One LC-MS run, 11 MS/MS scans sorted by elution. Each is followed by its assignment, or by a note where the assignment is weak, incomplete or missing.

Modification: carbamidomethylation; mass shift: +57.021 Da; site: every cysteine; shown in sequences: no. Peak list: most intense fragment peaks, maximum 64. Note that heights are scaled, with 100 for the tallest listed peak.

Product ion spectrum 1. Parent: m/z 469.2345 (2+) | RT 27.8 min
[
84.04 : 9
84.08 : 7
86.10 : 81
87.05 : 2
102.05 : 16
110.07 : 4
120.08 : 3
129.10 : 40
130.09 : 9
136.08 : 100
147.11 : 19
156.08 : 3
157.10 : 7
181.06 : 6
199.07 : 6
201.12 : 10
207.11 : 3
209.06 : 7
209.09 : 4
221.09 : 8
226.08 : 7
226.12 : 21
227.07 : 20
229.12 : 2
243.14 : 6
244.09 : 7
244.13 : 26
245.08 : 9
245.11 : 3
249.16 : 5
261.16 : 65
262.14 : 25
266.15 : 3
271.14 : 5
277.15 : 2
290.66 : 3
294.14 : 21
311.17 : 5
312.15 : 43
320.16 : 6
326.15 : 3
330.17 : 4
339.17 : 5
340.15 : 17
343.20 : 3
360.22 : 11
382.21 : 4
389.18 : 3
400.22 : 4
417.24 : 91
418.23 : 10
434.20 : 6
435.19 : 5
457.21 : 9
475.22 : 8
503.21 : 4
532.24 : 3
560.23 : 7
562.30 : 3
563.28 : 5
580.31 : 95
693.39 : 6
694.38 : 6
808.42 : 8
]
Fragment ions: 147.11: y1 +K | 261.16: y2 +N | 360.22: y3 +V | 417.24: y4 +G | 580.31: y5 +Y | 290.66: y5^2+ | 693.39: y6 +L | 808.42: y7 +N(deam) | 245.08: b2 +EN(deam) | 129.10: y1-H2O | 130.09: y1-NH3 | 243.14: y2-H2O | 244.13: y2-NH3 | 343.20: y3-NH3 | 400.22: y4-NH3 | 563.28: y5-NH3 | 227.07: b2-H2O | 340.15: b3-H2O | 503.21: b4-H2O | 560.23: b5-H2O | 102.05: a1 | 330.17: a3 | 157.10: int GV | 201.12: int N(deam)L-CO | 221.09: int YG | 229.12: int N(deam)L | 249.16: int LY-CO | 271.14: int GVN | 277.15: int LY | 320.16: int YGV | 434.20: int YGVN | 84.04: immonium E-H2O | 84.08: immonium K-NH3 | 86.10: immonium L/I | 87.05: immonium N | 136.08: immonium Y
Best hit: EN(deam)LYGVNK [secure, 98%]

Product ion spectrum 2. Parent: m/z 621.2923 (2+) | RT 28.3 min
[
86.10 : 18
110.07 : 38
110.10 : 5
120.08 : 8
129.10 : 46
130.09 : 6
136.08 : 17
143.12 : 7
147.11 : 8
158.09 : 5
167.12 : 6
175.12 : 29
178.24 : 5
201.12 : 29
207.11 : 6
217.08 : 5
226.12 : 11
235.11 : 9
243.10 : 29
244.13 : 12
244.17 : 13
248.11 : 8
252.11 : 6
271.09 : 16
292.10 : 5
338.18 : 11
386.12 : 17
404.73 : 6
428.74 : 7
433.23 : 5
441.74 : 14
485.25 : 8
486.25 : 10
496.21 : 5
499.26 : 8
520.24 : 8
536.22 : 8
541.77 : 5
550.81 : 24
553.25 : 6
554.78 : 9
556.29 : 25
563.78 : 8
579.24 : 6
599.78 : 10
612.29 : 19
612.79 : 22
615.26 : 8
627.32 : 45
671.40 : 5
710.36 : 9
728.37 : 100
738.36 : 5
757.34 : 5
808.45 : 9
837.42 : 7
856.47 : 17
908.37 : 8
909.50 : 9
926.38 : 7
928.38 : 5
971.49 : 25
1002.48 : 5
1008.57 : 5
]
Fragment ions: 175.12: y1 +R | 338.18: y2 +Y | 485.25: y3 +F | 556.29: y4 +A | 627.32: y5 +A | 728.37: y6 +T | 856.47: y7 +K | 428.74: y7^2+ | 971.49: y8 +D | 486.25: y8^2+ | 271.09: b2 +(+26)-DE | 386.12: b3 +D | 615.26: b5 +KT | 757.34: b7 +AA | 158.09: y1-NH3 | 710.36: y6-H2O | 541.77: y9-H2O^2+ | 496.21: b4-H2O | 243.10: a2 | 612.29: p-H2O^2+ | 244.13: int DK | 120.08: immonium F | 136.08: immonium Y | 612.79: p-H2O^2+ 13C
Best hit: (+26)-DEDKTAAFYR [probable, 85%]

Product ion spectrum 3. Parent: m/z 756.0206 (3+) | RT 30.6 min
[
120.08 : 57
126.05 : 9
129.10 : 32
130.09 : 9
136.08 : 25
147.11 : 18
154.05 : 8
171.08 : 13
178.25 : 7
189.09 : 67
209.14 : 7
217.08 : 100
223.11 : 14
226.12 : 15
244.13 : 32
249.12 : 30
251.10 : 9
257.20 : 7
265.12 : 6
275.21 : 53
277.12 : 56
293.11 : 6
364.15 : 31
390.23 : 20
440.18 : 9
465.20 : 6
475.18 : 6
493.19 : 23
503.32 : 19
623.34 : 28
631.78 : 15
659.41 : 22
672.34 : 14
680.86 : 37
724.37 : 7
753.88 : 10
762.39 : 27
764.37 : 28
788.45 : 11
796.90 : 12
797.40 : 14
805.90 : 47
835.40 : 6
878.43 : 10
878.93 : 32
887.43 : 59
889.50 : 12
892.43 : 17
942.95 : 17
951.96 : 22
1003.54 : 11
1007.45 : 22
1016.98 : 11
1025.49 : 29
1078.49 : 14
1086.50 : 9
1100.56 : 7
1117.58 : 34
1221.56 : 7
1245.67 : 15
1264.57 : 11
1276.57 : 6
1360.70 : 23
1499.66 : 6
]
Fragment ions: 147.11: y1 +K | 275.21: y2 +K | 390.23: y3 +D | 503.32: y4 +I | 659.41: y6 +GV | 788.45: y7 +E | 889.50: y8 +T | 1003.54: y9 +N | 1117.58: y10 +N | 1245.67: y11 +K | 623.34: y11^2+ | 1360.70: y12 +N(deam) | 680.86: y12^2+ | 762.39: y13^2+ +Y | 805.90: y14^2+ +S | 887.43: y15^2+ +Y | 951.96: y16^2+ +E | 1025.49: y17^2+ +F | 217.08: b2 +SE | 364.15: b3 +F | 493.19: b4 +E | 129.10: y1-H2O | 130.09: y1-NH3 | 257.20: y2-H2O | 1100.56: y10-NH3 | 672.34: y12-NH3^2+ | 753.88: y13-NH3^2+ | 796.90: y14-H2O^2+ | 797.40: y14-NH3^2+ | 878.43: y15-H2O^2+ | 878.93: y15-NH3^2+ | 942.95: y16-H2O^2+ | 1016.98: y17-NH3^2+ | 475.18: b4-H2O | 189.09: a2 | 465.20: a4 | 223.11: int YS-CO | 244.13: int N(deam)K | 249.12: int EF-CO | 251.10: int YS | 265.12: int EY-CO | 277.12: int EF | 293.11: int EY | 440.18: int FEY | 120.08: immonium F | 136.08: immonium Y
Best hit: SEFEYSYN(deam)KNNTEGVIDKK [secure, 99%]

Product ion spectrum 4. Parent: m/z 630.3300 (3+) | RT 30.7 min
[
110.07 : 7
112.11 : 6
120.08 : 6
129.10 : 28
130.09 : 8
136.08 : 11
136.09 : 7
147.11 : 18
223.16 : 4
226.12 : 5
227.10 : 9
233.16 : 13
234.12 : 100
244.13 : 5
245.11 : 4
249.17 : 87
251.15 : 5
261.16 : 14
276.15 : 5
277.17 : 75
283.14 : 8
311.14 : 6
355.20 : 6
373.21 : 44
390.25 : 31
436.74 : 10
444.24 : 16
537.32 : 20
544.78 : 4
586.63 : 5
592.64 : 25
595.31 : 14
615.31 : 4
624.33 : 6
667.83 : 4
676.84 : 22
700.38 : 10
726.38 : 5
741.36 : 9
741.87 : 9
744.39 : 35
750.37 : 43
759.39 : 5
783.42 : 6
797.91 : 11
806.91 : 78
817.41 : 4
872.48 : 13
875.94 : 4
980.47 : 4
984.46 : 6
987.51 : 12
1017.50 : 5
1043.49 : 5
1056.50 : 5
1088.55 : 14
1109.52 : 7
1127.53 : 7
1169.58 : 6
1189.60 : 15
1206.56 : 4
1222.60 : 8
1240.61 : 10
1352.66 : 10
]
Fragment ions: 147.11: y1 +K | 276.15: y2 +E | 373.21: y3 +P | 444.24: y4 +A | 744.39: y7 +DGK | 872.48: y8 +K | 436.74: y8^2+ | 987.51: y9 +D | 1088.55: y10 +T | 544.78: y10^2+ | 1189.60: y11 +T | 595.31: y11^2+ | 1352.66: y12 +Y | 676.84: y12^2+ | 750.37: y13^2+ +F | 806.91: y14^2+ +I | 277.17: b2 +(+26)-IH | 390.25: b3 +I | 537.32: b4 +F | 700.38: b5 +Y | 1017.50: b8 +TTD | 129.10: y1-H2O | 130.09: y1-NH3 | 355.20: y3-H2O | 726.38: y7-H2O | 667.83: y12-H2O^2+ | 741.36: y13-H2O^2+ | 797.91: y14-H2O^2+ | 783.42: b6-H2O | 112.11: a1 | 249.17: a2 | 624.33: p-H2O^3+ | 223.16: int HI-CO | 227.10: int PE | 233.16: int IF-CO | 244.13: int DK | 251.15: int HI | 261.16: int IF | 283.14: int FY-CO | 311.14: int FY | 110.07: immonium H | 120.08: immonium F | 136.08: immonium Y | 741.87: y13-H2O^2+ 13C
Best hit: (+26)-IHIFYTTDKDGKAPEK [probable, 85%]

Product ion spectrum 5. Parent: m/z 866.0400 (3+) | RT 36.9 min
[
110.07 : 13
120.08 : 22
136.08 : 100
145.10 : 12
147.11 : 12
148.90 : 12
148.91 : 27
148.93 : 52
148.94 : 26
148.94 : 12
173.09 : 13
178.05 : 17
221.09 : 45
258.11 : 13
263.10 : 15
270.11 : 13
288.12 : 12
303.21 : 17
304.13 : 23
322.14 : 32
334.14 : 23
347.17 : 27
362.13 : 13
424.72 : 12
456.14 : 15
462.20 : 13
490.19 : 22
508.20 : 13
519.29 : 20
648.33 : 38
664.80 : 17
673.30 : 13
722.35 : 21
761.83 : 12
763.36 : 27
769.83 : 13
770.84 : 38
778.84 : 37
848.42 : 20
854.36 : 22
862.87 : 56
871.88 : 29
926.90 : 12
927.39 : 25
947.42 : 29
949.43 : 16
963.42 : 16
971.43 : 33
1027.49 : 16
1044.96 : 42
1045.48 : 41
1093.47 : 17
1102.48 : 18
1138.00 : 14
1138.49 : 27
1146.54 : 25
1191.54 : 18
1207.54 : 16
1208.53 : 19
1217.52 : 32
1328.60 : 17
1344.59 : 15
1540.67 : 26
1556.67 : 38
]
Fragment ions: 147.11: y1 +K | 303.21: y2 +R | 519.29: y4 +SE | 648.33: y5 +E | 763.36: y6 +D | 949.43: y7 +W | 1191.54: y9 +NQ | 1328.60: y10 +H | 664.80: y10^2+ | 1540.67: y12 +PD | 770.84: y12^2+ | 871.88: y13^2+ +W(ox) | 971.43: y15^2+ +AQ | 1044.96: y16^2+ +F | 1102.48: y17^2+ +D | 1138.00: y18^2+ +A | 221.09: b2 +YG | 322.14: b3 +T | 508.20: b5 +AD | 854.36: b8 +FAQ | 761.83: y12-H2O^2+ | 862.87: y13-H2O^2+ | 926.90: y14-H2O^2+ | 927.39: y14-NH3^2+ | 1093.47: y17-H2O^2+ | 1208.53: y20-NH3^2+ | 304.13: b3-H2O | 490.19: b5-H2O | 145.10: int TA-CO | 173.09: int TA | 263.10: int DF | 270.11: int TAD-H2O | 288.12: int TAD | 334.14: int ADF | 347.17: int FAQ | 462.20: int DFAQ | 110.07: immonium H | 120.08: immonium F | 136.08: immonium Y | 1138.49: y18^2+ 13C
Best hit: YGTADFAQW(ox)PDHNQWDESERK [outside chance, 35%]; or YGTADFAQWP(ox)DHNQWDESERK [outside chance, 35%]

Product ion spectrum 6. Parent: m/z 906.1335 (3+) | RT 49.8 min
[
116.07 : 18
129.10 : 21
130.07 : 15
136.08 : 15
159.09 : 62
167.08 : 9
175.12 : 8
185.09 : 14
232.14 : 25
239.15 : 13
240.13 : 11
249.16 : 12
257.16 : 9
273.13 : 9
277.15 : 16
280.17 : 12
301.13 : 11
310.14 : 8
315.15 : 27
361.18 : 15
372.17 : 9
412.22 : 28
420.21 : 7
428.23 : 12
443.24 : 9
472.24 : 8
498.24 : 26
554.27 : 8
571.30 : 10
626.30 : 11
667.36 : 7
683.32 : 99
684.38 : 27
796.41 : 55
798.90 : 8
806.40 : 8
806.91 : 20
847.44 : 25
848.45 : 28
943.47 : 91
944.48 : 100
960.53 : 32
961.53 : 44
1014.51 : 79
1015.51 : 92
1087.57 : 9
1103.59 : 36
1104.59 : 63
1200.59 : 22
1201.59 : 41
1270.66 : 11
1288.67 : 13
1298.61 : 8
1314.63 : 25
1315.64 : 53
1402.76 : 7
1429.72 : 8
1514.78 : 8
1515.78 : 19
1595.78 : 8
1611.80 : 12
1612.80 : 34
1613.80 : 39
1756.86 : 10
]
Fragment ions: 175.12: y1 +R | 232.14: y2 +G | 361.18: y3 +E | 498.24: y4 +H | 626.30: y5 +Q | 683.32: y6 +G | 796.41: y7 +L | 943.47: y8 +F | 472.24: y8^2+ | 1014.51: y9 +A | 1200.59: y10 +W | 1314.63: y11 +N | 1756.86: y15 | 257.16: b2 +KQ | 443.24: b3 +W | 571.30: b4 +Q | 684.38: b5 +I | 847.44: b6 +Y | 960.53: b7 +I | 239.15: b2-H2O | 240.13: b2-NH3 | 554.27: b4-NH3 | 667.36: b5-NH3 | 249.16: int IY-CO | 273.13: int NW-CO | 277.15: int IY | 301.13: int NW | 315.15: int QW | 372.17: int NWA | 428.23: int WQI | 136.08: immonium Y | 159.09: immonium W | 944.48: y8 13C | 1015.51: y9 13C
Best hit: KQWQIYIELSINWAFLGQHEGR [favoured, 75%]

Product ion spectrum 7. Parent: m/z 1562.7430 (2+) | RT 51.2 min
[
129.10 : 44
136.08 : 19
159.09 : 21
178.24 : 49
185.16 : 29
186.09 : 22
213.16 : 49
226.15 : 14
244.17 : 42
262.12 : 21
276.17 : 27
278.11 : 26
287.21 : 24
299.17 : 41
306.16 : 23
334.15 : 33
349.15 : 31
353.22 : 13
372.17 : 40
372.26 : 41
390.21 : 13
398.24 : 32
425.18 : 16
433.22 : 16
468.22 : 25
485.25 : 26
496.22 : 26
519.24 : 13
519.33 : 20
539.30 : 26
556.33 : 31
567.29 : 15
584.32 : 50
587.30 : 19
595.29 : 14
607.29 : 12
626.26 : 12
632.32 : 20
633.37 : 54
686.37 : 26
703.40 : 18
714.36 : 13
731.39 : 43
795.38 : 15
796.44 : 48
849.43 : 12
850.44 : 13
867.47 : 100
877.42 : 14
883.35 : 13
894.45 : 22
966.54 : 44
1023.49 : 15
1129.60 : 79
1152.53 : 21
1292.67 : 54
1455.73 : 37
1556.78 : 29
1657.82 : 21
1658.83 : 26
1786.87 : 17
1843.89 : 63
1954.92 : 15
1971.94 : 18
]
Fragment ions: 244.17: y2 +PK | 372.26: y3 +K | 519.33: y4 +F | 633.37: y5 +N | 796.44: y6 +Y | 867.47: y7 +A | 966.54: y8 +V | 1129.60: y9 +Y | 1292.67: y10 +Y | 1455.73: y11 +Y | 1556.78: y12 +T | 1657.82: y13 +T | 1786.87: y14 +E | 1843.89: y15 +G | 1971.94: y16 +Q | 213.16: b2 +VL | 398.24: b4 +GQ | 584.32: b5 +W | 731.39: b6 +F | 894.45: b7 +Y | 1023.49: b8 +E | 1152.53: b9 +E | 129.10: y1-H2O | 226.15: y2-H2O | 850.44: y7-NH3 | 1954.92: y16-NH3 | 567.29: b5-NH3 | 714.36: b6-NH3 | 877.42: b7-NH3 | 185.16: a2 | 556.33: a5 | 703.40: a6 | 186.09: int GQ | 262.12: int NF | 276.17: int FK | 278.11: int YN | 299.17: int LGQ | 306.16: int WF-CO | 334.15: int WF | 349.15: int AYN | 372.17: int GQW | 390.21: int NFK | 425.18: int YNF | 485.25: int LGQW | 496.22: int AYNF | 519.24: int GQWF | 626.26: int WFYE | 136.08: immonium Y | 159.09: immonium W | 1658.83: y13 13C
Best hit: VLGQWFYEEQGETTYYYVAYNFKPK at M+1 [secure, 99%]

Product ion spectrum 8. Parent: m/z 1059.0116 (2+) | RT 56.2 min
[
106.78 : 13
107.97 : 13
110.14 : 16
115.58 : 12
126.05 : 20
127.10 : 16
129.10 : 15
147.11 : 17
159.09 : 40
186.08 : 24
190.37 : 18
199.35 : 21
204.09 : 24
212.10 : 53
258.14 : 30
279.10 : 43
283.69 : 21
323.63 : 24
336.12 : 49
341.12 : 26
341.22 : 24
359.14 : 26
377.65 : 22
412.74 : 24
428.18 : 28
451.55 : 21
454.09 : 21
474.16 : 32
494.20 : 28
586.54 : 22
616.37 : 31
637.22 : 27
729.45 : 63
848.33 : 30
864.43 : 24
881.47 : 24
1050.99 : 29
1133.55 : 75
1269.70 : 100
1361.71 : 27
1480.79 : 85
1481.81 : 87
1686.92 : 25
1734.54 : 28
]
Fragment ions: 147.11: y1 +K | 616.37: y5 | 729.45: y6 +L | 1269.70: y11 | 1480.79: y13 +PN | 279.10: b2 +YN(deam) | 336.12: b3 +G | 637.22: b5 +WD | 129.10: y1-H2O | 258.14: y2-H2O | 341.22: int ILN | 359.14: int N(deam)GW | 428.18: int PNSE | 474.16: int N(deam)GWD | 159.09: immonium W | 1481.81: y13 13C
Best hit: YN(deam)GWDPNPNSEILNLLEK [probable, 85%]

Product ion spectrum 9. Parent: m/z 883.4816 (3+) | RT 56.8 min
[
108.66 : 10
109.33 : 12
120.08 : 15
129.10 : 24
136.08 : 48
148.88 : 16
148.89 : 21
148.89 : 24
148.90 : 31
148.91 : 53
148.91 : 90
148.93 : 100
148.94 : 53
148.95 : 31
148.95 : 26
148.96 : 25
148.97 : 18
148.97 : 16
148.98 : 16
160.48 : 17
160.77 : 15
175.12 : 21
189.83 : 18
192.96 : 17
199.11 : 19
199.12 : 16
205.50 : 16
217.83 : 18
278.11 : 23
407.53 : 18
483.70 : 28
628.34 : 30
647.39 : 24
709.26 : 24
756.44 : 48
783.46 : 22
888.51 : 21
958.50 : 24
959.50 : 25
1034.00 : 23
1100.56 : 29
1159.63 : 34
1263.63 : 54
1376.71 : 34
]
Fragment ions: 175.12: y1 +R | 628.34: y5 | 756.44: y6 +K | 958.50: y8 +SD | 1100.56: y10 +AA | 1263.63: y11 +Y | 1376.71: y12 +L | 783.46: b7 | 1159.63: b10 +VYN | 136.08: immonium Y | 959.50: y8 13C
Best hit: KALLEEVVYNILYAASDKPLNER [probable, 90%]

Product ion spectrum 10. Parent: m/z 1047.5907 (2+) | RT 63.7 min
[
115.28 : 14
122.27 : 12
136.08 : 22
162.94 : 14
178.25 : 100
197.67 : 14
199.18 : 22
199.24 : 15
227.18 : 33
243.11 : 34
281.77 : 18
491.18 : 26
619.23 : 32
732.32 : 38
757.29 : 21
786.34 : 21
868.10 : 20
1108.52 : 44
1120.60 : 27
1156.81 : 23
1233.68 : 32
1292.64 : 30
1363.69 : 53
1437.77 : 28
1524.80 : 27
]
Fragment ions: 1120.60: y10 | 1233.68: y11 +I | 1437.77: y13 +GF | 1524.80: y14 +S | 227.18: b2 +IL | 199.18: a2
Best hit: ILITGASGFIGSFIVEEALR at M+1 [probable, 90%]

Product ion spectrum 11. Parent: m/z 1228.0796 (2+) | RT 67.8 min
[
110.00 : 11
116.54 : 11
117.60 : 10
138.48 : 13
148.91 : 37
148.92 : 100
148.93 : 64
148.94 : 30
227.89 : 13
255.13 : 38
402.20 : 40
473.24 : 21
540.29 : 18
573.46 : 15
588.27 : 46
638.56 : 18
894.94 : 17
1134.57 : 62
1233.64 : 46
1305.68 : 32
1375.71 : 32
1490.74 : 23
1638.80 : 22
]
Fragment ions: 540.29: y4 | 1134.57: y9 | 1233.64: y10 +V | 1375.71: y12 +AA | 1490.74: y13 +D | 255.13: b2 +(+26)-LD | 402.20: b3 +F | 473.24: b4 +A | 588.27: b5 +D
Best hit: (+26)-LDFADETFDAAVSNFVFHEVR [uncertain, 40%]

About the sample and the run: Taxon: Prevotella intermedia ATCC 25611 = DSM 20706. Experimental condition: strain: ATCC 25611. Proteolysis was carried out with trypsin. Analysis was carried out on Orbitrap Fusion Lumos.